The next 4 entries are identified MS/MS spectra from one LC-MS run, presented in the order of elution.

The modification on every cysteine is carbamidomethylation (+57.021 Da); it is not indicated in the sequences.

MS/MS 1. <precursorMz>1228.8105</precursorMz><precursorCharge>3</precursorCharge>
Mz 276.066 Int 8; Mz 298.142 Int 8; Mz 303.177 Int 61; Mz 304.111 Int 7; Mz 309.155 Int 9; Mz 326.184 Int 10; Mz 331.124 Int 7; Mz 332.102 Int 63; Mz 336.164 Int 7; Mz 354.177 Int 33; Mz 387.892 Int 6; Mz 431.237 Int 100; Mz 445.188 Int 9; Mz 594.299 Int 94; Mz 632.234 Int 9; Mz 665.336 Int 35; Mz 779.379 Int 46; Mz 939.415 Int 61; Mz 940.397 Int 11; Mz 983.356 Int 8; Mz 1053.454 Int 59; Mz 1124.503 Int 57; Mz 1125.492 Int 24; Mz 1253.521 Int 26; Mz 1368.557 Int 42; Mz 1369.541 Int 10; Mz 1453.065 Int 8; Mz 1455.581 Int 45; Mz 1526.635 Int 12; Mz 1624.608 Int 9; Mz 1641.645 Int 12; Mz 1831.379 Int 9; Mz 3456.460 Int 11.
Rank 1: GNCISNDQQCDFSQDCLDASDEANCNAYQQR with an M+1 precursor
Probability: 95%
Modifications: only the fixed ones
Cleavages seen: 15 of 30
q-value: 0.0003
Peak identities:
Mz 276.066 Int 8 "int(CD)"; Mz 298.142 Int 8 "?"; Mz 303.177 Int 61 "y2"; Mz 304.111 Int 7 "a3"; Mz 309.155 Int 9 "?"; Mz 326.184 Int 10 "?"; Mz 331.124 Int 7 "int(SQD)"; Mz 332.102 Int 63 "b3"; Mz 336.164 Int 7 "?"; Mz 354.177 Int 33 "?"; Mz 387.892 Int 6 "?"; Mz 431.237 Int 100 "y3"; Mz 445.188 Int 9 "b4"; Mz 594.299 Int 94 "y4"; Mz 632.234 Int 9 "?"; Mz 665.336 Int 35 "y5"; Mz 779.379 Int 46 "y6"; Mz 939.415 Int 61 "y7"; Mz 940.397 Int 11 "?"; Mz 983.356 Int 8 "?"; Mz 1053.454 Int 59 "y8"; Mz 1124.503 Int 57 "y9"; Mz 1125.492 Int 24 "?"; Mz 1253.521 Int 26 "y10"; Mz 1368.557 Int 42 "y11"; Mz 1369.541 Int 10 "?"; Mz 1453.065 Int 8 "y24-H2O++"; Mz 1455.581 Int 45 "y12"; Mz 1526.635 Int 12 "y13"; Mz 1624.608 Int 9 "y14-NH3"; Mz 1641.645 Int 12 "y14"; Mz 1831.379 Int 9 "?"; Mz 3456.460 Int 11 "?".

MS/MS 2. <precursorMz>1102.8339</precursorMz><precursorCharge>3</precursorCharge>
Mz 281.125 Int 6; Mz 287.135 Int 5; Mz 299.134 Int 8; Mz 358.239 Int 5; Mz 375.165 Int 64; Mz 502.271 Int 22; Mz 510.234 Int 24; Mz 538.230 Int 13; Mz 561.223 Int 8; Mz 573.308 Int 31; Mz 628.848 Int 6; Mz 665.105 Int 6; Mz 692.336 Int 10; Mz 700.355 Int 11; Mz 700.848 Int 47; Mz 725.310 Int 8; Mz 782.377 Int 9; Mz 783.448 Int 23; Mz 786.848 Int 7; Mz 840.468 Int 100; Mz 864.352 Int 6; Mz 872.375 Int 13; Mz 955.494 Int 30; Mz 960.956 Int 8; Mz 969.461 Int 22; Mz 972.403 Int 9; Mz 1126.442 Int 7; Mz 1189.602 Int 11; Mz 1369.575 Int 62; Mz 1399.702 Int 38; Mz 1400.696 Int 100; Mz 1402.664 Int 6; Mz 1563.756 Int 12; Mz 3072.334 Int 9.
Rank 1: DGPQTFNDNHSGVPNYYPNSFN(+0.98)GPIANVNR
Probability: 90%
Modifications: deamidation on N22
Precursor mass error: +1.1 ppm
Cleavages seen: 10 of 29
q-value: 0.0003
Peak identities:
Mz 281.125 Int 6 "int(PNS-H2O)"; Mz 287.135 Int 5 "?"; Mz 299.134 Int 8 "int(PNS)"; Mz 358.239 Int 5 "?"; Mz 375.165 Int 64 "int(PNY)"; Mz 502.271 Int 22 "y4"; Mz 510.234 Int 24 "?"; Mz 538.230 Int 13 "int(PNYY)"; Mz 561.223 Int 8 "?"; Mz 573.308 Int 31 "y5"; Mz 628.848 Int 6 "?"; Mz 665.105 Int 6 "?"; Mz 692.336 Int 10 "y13-NH3++"; Mz 700.355 Int 11 "?"; Mz 700.848 Int 47 "y13++"; Mz 725.310 Int 8 "b14-NH3++"; Mz 782.377 Int 9 "y14++"; Mz 783.448 Int 23 "y7"; Mz 786.848 Int 7 "?"; Mz 840.468 Int 100 "y8"; Mz 864.352 Int 6 "?"; Mz 872.375 Int 13 "b16++"; Mz 955.494 Int 30 "y9"; Mz 960.956 Int 8 "y17-NH3++"; Mz 969.461 Int 22 "y17++"; Mz 972.403 Int 9 "?"; Mz 1126.442 Int 7 "b10"; Mz 1189.602 Int 11 "y11"; Mz 1369.575 Int 62 "b13"; Mz 1399.702 Int 38 "?"; Mz 1400.696 Int 100 "y13"; Mz 1402.664 Int 6 "?"; Mz 1563.756 Int 12 "y14"; Mz 3072.334 Int 9 "?".

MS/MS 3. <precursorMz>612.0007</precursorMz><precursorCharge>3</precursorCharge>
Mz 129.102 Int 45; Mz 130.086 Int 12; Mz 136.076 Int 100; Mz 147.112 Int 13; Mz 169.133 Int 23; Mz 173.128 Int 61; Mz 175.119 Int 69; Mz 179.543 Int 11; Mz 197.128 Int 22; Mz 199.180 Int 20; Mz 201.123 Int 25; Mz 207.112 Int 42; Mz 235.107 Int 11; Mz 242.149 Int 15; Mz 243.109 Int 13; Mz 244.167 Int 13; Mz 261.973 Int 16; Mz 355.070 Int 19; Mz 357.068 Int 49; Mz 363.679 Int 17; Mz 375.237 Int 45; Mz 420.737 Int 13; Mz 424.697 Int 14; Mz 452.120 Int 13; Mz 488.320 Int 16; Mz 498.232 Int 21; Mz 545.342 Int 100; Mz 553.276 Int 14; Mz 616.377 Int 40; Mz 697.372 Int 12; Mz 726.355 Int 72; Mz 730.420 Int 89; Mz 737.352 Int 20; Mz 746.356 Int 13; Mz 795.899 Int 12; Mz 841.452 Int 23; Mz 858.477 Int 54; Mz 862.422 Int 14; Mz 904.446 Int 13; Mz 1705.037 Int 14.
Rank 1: ISNDYGVLLQNAGISLR with an M+1 precursor
Probability: 99%
Modifications: none
Cleavages seen: 9 of 16
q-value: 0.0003
Peak identities:
Mz 129.102 Int 45 "?"; Mz 130.086 Int 12 "?"; Mz 136.076 Int 100 "Y immonium"; Mz 147.112 Int 13 "?"; Mz 169.133 Int 23 "?"; Mz 173.128 Int 61 "a2"; Mz 175.119 Int 69 "y1"; Mz 179.543 Int 11 "?"; Mz 197.128 Int 22 "?"; Mz 199.180 Int 20 "?"; Mz 201.123 Int 25 "b2"; Mz 207.112 Int 42 "?"; Mz 235.107 Int 11 "?"; Mz 242.149 Int 15 "int(LQ)"; Mz 243.109 Int 13 "int(QN)"; Mz 244.167 Int 13 "?"; Mz 261.973 Int 16 "?"; Mz 355.070 Int 19 "?"; Mz 357.068 Int 49 "?"; Mz 363.679 Int 17 "?"; Mz 375.237 Int 45 "y3"; Mz 420.737 Int 13 "y8-H2O++"; Mz 424.697 Int 14 "?"; Mz 452.120 Int 13 "?"; Mz 488.320 Int 16 "y4"; Mz 498.232 Int 21 "?"; Mz 545.342 Int 100 "y5"; Mz 553.276 Int 14 "?"; Mz 616.377 Int 40 "y6"; Mz 697.372 Int 12 "?"; Mz 726.355 Int 72 "?"; Mz 730.420 Int 89 "y7"; Mz 737.352 Int 20 "?"; Mz 746.356 Int 13 "?"; Mz 795.899 Int 12 "?"; Mz 841.452 Int 23 "y8-NH3"; Mz 858.477 Int 54 "y8"; Mz 862.422 Int 14 "b8"; Mz 904.446 Int 13 "?"; Mz 1705.037 Int 14 "?".

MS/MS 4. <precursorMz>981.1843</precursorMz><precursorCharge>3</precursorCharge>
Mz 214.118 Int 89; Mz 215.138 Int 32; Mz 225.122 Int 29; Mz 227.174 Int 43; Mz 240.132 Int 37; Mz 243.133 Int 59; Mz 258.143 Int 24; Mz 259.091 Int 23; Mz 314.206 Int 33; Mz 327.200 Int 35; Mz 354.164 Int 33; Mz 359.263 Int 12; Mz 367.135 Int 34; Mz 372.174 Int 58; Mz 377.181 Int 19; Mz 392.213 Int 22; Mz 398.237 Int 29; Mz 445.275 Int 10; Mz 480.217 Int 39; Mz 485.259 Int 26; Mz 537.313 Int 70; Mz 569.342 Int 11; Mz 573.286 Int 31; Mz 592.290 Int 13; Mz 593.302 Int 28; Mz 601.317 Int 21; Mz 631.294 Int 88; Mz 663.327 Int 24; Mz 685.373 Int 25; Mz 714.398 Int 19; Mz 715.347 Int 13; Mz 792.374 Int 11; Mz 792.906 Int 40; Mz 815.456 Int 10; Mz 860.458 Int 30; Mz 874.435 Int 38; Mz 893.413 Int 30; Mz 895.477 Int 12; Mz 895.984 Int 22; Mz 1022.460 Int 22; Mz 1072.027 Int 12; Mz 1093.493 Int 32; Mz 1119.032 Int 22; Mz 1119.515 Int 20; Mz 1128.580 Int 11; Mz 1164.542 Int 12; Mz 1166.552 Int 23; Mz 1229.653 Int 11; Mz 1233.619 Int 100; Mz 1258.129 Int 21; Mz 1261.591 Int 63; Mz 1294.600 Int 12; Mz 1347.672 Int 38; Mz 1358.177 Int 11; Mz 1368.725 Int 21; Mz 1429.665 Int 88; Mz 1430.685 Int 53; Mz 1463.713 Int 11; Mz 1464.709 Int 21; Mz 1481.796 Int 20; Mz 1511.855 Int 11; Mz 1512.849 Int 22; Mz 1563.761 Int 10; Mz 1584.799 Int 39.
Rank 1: ILSLEEITLEEKLPAPAAETEAEASTGK with an M+1 precursor
Probability: 99%
Modifications: none
Cleavages seen: 14 of 27
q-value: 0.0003
Peak identities:
Mz 214.118 Int 89 "?"; Mz 215.138 Int 32 "?"; Mz 225.122 Int 29 "?"; Mz 227.174 Int 43 "b2"; Mz 240.132 Int 37 "int(APA)"; Mz 243.133 Int 59 "?"; Mz 258.143 Int 24 "?"; Mz 259.091 Int 23 "?"; Mz 314.206 Int 33 "b3"; Mz 327.200 Int 35 "?"; Mz 354.164 Int 33 "int(LEE-H2O)"; Mz 359.263 Int 12 "?"; Mz 367.135 Int 34 "?"; Mz 372.174 Int 58 "int(LEE)"; Mz 377.181 Int 19 "?"; Mz 392.213 Int 22 "y4"; Mz 398.237 Int 29 "?"; Mz 445.275 Int 10 "?"; Mz 480.217 Int 39 "?"; Mz 485.259 Int 26 "int(LEEI)"; Mz 537.313 Int 70 "?"; Mz 569.342 Int 11 "?"; Mz 573.286 Int 31 "?"; Mz 592.290 Int 13 "y6"; Mz 593.302 Int 28 "?"; Mz 601.317 Int 21 "?"; Mz 631.294 Int 88 "y13++"; Mz 663.327 Int 24 "y7"; Mz 685.373 Int 25 "b6"; Mz 714.398 Int 19 "?"; Mz 715.347 Int 13 "y15++"; Mz 792.374 Int 11 "y8"; Mz 792.906 Int 40 "?"; Mz 815.456 Int 10 "?"; Mz 860.458 Int 30 "?"; Mz 874.435 Int 38 "?"; Mz 893.413 Int 30 "y9"; Mz 895.477 Int 12 "?"; Mz 895.984 Int 22 "?"; Mz 1022.460 Int 22 "y10"; Mz 1072.027 Int 12 "y21++"; Mz 1093.493 Int 32 "y11"; Mz 1119.032 Int 22 "?"; Mz 1119.515 Int 20 "?"; Mz 1128.580 Int 11 "y22++"; Mz 1164.542 Int 12 "y12"; Mz 1166.552 Int 23 "?"; Mz 1229.653 Int 11 "?"; Mz 1233.619 Int 100 "?"; Mz 1258.129 Int 21 "?"; Mz 1261.591 Int 63 "y13"; Mz 1294.600 Int 12 "?"; Mz 1347.672 Int 38 "?"; Mz 1358.177 Int 11 "?"; Mz 1368.725 Int 21 "?"; Mz 1429.665 Int 88 "y15"; Mz 1430.685 Int 53 "?"; Mz 1463.713 Int 11 "?"; Mz 1464.709 Int 21 "?"; Mz 1481.796 Int 20 "?"; Mz 1511.855 Int 11 "b13"; Mz 1512.849 Int 22 "b13 iso1"; Mz 1563.761 Int 10 "?"; Mz 1584.799 Int 39 "?".

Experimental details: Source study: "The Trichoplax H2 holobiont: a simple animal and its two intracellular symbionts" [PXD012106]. The biological source of the sample is Trichoplax sp. H2. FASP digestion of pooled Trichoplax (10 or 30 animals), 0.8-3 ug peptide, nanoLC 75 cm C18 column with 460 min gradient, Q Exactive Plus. Sample details: material: whole animals. For digestion, trypsin was used. How were the ions fragmented? By HCD.